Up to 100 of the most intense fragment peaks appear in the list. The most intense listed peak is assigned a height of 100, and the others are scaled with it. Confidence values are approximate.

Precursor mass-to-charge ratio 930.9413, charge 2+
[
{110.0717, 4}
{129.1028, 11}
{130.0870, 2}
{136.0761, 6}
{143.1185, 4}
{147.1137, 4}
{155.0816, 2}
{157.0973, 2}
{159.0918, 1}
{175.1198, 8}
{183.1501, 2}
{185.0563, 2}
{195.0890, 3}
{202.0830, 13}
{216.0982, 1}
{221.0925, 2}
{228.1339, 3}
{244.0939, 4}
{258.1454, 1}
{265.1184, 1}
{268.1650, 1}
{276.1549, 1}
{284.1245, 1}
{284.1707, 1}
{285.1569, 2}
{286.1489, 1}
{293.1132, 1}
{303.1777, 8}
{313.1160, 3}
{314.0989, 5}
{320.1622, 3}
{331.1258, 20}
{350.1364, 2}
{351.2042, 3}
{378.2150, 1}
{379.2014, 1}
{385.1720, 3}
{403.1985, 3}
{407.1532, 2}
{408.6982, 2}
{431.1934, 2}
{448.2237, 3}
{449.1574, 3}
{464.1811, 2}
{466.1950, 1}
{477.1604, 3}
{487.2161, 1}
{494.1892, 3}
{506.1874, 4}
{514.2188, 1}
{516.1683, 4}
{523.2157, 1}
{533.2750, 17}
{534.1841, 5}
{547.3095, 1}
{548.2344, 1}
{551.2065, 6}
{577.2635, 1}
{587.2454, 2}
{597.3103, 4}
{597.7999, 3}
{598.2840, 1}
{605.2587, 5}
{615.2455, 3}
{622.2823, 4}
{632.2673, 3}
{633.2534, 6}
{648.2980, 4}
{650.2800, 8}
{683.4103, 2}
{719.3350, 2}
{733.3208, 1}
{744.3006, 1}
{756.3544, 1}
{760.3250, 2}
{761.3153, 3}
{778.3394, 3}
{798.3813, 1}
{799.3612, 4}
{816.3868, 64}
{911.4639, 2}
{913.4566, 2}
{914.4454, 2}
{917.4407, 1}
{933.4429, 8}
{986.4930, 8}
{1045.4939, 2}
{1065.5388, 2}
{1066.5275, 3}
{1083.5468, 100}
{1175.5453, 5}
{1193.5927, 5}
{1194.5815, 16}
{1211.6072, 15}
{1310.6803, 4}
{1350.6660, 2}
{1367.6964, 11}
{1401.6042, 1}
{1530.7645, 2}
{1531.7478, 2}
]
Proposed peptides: {"SNEYGVQPGIPADTEQR": "99%"}
Elemental formula: C78H121N23O30 | Precursor error: +1.7 ppm | Intensity explained: 81% | Cleavages seen: 13 of 16 | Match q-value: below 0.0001 | Neutral mass: 1859.868 Da | Residues whose order the peaks leave open: S1-N2, G9-I10, T14-E15
Explained peaks: 1083.5468 = y10, 816.3868 = y7, 331.1258 = b3, 533.2750 = y4, 1194.5815 = y11-NH3, 1211.6072 = y11, 202.0830 = b2, 1367.6964 = y13, 129.1028 = int GV-CO, 650.2800 = b6, 986.4930 = y9, 303.1777 = y2, 175.1198 = y1, 551.2065 = b5, 633.2534 = b6-NH3, 136.0761 = imm(Y), 314.0989 = b3-NH3, 534.1841 = b5-NH3, 1193.5927 = y11-H2O, 1310.6803 = y12, 622.2823 = a6, 799.3612 = y7-NH3, 244.0939 = int NE, 648.2980 = y5, 385.1720 = int PADT, 1066.5275 = y10-NH3, 778.3394 = b7, 632.2673 = b6-H2O, 313.1160 = b3-H2O, 448.2237 = int YGVQ, 320.1622 = int YGV, 761.3153 = b7-NH3, 494.1892 = b4, 477.1604 = b4-NH3, 228.1339 = int VQ, 760.3250 = b7-H2O, 185.0563 = b2-NH3, 1530.7645 = y14, 350.1364 = int EYG, 221.0925 = int YG, 464.1811 = int NEYG, 719.3350 = y6, 155.0816 = int PG, 157.0973 = int GV, 1045.4939 = b10, 1350.6660 = y13-NH3, 285.1569 = int GVQ, 1065.5388 = y10-H2O, 911.4639 = y8-H2O, 293.1132 = int EY, 466.1950 = a4, 514.2188 = int PADTE, 265.1184 = int EY-CO, 286.1489 = y2-NH3, 216.0982 = int NE-CO, 798.3813 = y7-H2O, 284.1245 = int PAD, 268.1650 = int PGI, 523.2157 = a5

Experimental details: Digestion enzyme: trypsin. Fragmentation technique: HCD.